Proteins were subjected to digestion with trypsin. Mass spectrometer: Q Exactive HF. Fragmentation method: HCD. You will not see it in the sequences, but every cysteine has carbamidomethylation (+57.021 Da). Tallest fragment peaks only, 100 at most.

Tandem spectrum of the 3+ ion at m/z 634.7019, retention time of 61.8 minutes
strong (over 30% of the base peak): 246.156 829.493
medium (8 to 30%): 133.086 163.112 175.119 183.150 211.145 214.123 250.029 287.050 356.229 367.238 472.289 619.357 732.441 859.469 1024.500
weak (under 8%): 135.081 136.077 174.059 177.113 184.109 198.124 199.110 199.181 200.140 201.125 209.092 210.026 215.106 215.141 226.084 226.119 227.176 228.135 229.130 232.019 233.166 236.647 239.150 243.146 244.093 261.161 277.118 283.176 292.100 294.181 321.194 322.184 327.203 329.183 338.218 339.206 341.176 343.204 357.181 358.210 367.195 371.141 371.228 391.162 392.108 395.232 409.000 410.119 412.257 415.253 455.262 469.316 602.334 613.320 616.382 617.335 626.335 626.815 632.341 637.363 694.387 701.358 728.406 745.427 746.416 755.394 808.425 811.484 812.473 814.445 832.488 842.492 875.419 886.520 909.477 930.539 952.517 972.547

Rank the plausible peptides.
1. NKILFENLTPLFPTVR | secure

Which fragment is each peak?
175.119 (y1 +R); 472.289 (y4 +PTV); 236.647 (y4^2); 619.357 (y5 +F); 732.441 (y6 +L); 829.493 (y7 +P); 415.253 (y7^2); 930.539 (y8 +T); 243.146 (b2 +NK); 356.229 (b3 +I); 469.316 (b4 +L); 616.382 (b5 +F); 745.427 (b6 +E); 859.469 (b7 +N); 972.547 (b8 +L); 358.210 (y3-17); 455.262 (y4-17); 228.135 (y4-17^2); 602.334 (y5-17); 811.484 (y7-18); 812.473 (y7-17); 226.119 (b2-17); 338.218 (b3-18); 339.206 (b3-17); 728.406 (b6-17); 183.150 (int PL-28); 199.181 (int IL-28); 201.125 (int TV); 211.145 (int PL); 215.141 (int LT); 226.084 (int EN-18); 227.176 (int IL); 233.166 (int LF-28); 244.093 (int EN); 261.161 (int LF); 277.118 (int FE); 329.183 (int NLT); 391.162 (int FEN)

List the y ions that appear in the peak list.
y1, y4, y5, y6, y7 and y8.

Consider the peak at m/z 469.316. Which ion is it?
The identity of the m/z 469.316 peak is b4: the first 4 residues (NKIL), charge 1+.